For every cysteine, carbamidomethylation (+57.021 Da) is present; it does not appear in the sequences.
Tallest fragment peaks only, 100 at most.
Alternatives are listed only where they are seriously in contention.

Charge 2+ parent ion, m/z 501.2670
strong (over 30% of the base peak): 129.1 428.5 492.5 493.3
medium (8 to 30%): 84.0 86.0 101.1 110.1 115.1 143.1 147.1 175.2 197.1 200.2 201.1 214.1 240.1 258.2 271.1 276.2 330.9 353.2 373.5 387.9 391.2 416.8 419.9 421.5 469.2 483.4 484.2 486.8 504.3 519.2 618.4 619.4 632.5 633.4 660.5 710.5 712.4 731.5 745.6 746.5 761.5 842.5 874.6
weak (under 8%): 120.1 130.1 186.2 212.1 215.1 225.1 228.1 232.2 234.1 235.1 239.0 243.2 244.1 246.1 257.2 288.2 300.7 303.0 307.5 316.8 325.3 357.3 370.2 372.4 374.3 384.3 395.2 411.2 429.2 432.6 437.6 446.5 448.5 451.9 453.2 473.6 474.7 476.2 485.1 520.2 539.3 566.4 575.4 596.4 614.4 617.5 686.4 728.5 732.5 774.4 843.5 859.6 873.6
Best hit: AAQIVQDEK (prob. 99%)
PTMs: none
Elemental formula: C42H72N12O16
Theoretical neutral mass: 1000.5189 Da
Precursor error: +0.5 ppm
Cleavages seen: 7 of 8
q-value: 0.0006
Neutral mass: 1000.519 Da
Residues the ladder does not order: none
Assigned peaks:
* 86.0 = L/I immonium
* 115.1 = a2
* 129.1 = y1-H2O
* 143.1 = b2
* 147.1 = y1
* 243.2 = a3
* 258.2 = y2-H2O
* 271.1 = b3
* 276.2 = y2
* 384.3 = b4
* 391.2 = y3
* 483.4 = b5
* 492.5 = parent-H2O^2
* 519.2 = y4
* 618.4 = y5
* 731.5 = y6
* 732.5 = y6 M+1
* 842.5 = y7-NH3
* 843.5 = y7-NH3 M+1
* 859.6 = y7

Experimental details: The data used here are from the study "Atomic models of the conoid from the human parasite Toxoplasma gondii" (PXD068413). Sampled organism(s): Toxoplasma gondii. Cryo-EM structures of the Toxoplasma gondii conoid complexes were determined and conoid proteins identified. Proteomics of isolated conoid preparations (gel-separated, pooled sections) supported protein identification; a single run is deposited. The proteins were cleaved with trypsin. Spectrometer: Orbitrap Eclipse. Fragments were measured at unit resolution, so match them within 0.5 m/z.